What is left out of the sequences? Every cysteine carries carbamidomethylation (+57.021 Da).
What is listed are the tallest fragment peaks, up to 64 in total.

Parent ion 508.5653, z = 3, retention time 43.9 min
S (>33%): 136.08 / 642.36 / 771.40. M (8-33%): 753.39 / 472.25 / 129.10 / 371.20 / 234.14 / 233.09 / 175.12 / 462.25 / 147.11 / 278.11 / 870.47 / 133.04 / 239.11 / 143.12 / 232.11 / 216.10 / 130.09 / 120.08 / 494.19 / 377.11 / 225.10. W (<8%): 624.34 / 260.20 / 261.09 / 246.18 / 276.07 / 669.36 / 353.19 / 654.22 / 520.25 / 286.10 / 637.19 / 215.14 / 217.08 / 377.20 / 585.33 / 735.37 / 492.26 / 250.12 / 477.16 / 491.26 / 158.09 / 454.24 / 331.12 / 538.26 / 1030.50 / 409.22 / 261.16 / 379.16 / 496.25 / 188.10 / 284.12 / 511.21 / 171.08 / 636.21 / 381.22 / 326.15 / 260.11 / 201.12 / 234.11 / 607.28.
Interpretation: YNTDCVQ[+0.9840]GLTHSK (confidence 99%)
Modified residues: deamidation on Q7 | Elemental formula: C63H98N18O24S | Monoisotopic mass: 1522.6722 Da | Precursor error: +1.2 ppm | Share of listed intensity explained: 74% | Protein's organism: Homo sapiens | Observed mass: 1522.674 Da | Order not fixed by the main ion series: Y1-N2
Fragment ions:
129.10,y1-H2O
130.09,y1-NH3
133.04,imm(C(cam))
136.08,imm(Y)
147.11,y1
188.10,internal NT-CO
215.14,internal LT
216.10,internal NT
217.08,internal TD
225.10,internal HS
234.14,y2
239.11,internal TH
250.12,a2
260.11,b2-H2O
261.09,b2-NH3
276.07,internal DC
278.11,b2
326.15,internal THS
331.12,internal NTD
353.19,y3-H2O
371.20,y3
377.11,internal TDC
377.20,y7-H2O^2+
379.16,b3
409.22,internal GLTH
454.24,y4-H2O
472.25,y4
477.16,b4-NH3
494.19,b4
585.33,y5
624.34,y6-H2O
636.21,b5-H2O
637.19,b5-NH3
642.36,y6
654.22,b5
753.39,y7-H2O
771.40,y7
870.47,y8
1030.50,y9

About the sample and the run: The sample material stems from Homo sapiens. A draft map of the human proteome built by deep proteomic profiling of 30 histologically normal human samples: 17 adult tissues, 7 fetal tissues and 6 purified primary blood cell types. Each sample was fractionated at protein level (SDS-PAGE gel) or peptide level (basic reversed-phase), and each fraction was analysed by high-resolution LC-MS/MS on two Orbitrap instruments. Conditions of this sample: clinical group: histologically normal; time: fetal; material: brain; extract: basic reversed-phase peptide fractionation; method: basic reversed-phase fractionation, LTQ Orbitrap Elite; fraction: 18. Proteolysis: trypsin. Note that fragmentation was by HCD.